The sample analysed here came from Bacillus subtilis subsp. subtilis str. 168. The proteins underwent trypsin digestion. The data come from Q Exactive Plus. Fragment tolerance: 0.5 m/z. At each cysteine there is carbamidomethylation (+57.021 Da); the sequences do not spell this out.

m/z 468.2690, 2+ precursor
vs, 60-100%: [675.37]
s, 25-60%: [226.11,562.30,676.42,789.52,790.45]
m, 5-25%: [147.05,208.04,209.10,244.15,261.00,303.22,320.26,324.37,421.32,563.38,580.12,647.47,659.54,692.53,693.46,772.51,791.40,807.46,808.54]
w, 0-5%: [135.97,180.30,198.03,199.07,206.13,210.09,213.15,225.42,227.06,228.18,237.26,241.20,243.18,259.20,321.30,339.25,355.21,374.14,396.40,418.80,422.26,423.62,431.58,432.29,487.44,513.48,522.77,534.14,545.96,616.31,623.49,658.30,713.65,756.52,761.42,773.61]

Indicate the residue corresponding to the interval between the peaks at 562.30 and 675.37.
The difference is 113.07, which corresponds to leucine or isoleucine (L/I), residue mass 113.08.

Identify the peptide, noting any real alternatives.
YRELINK, probability 99%

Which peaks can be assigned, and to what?
147.05  y1
243.18  y2-18
244.15  y2-17 or y4^2
261.00  y2
303.22  b2-17
320.26  b2
374.14  y3
421.32  a3
432.29  b3-17
487.44  y4
562.30  b4
563.38  b4+i
616.31  y5
647.47  a5
658.30  b5-17
675.37  b5
676.42  b5+i
761.42  a6
772.51  y6
773.61  y6+i
789.52  b6